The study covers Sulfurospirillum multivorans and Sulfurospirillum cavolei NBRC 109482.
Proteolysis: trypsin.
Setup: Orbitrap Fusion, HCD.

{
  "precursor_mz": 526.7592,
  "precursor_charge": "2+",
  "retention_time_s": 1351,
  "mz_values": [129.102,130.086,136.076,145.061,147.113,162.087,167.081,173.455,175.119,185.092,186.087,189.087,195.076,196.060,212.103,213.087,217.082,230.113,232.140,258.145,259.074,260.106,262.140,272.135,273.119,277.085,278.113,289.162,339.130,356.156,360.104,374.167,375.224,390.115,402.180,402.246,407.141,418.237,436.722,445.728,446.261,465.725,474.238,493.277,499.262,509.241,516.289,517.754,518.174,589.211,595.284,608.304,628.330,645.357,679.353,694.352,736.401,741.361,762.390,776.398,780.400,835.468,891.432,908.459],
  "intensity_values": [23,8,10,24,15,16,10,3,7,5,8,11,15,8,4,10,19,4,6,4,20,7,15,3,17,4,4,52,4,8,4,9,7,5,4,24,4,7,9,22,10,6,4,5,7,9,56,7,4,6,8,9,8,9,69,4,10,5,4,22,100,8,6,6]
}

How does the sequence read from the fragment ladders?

Taking the precursor at m/z 526.7592 with its charge of 2+, we get a neutral mass of 1051.504 Da.

Beginning at water plus a proton (19.018), read the y ions from the C-terminus:
y1 175.119: +156.101 = R
y2 232.140: +57.021 = G
y3 289.162: +57.022 = G
y4 402.246: +113.084 = L/I
y5 516.289: +114.043 = N
y6 679.353: +163.064 = Y
y7 780.400: +101.047 = T
y8 908.459: +128.059 = Q
Whole peptide (MH+) minus the last y ion: 144.05 = perhaps G + S (order unknown)

b ladder, read from the N-terminal end, beginning with a proton (1.007):
b2 145.061: +144.054 = perhaps G + S (order unknown)
b3 273.119: +128.058 = Q
b4 374.167: +101.048 = T

Combined: [gap 144.054]QTYNLGGR. These steps give only the mass of each gap. Mass does not tell L from I, so L stands for either.

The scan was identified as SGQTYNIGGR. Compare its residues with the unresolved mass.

144.054: SG, 144.053 by calculation
Peptide mass: 1051.505 Da (calculated).

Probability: 99%
Ions assigned: 136.076: Y immonium, 145.061: b(2), 175.119: y(1), 186.087: int. GQ, 212.103: int. QT-H2O, 230.113: int. QT, 232.140: y(2), 272.135: y(3)-NH3, 273.119: b(3), 278.113: int. YN, 289.162: y(3), 356.156: b(4)-H2O, 374.167: b(4), 402.246: y(4), 445.728: y(8)-H2O++, 474.238: y(9)-H2O++, 499.262: y(5)-NH3, 516.289: y(5), 517.754: precursor-H2O++, 679.353: y(6), 762.390: y(7)-H2O, 780.400: y(7), 891.432: y(8)-NH3, 908.459: y(8)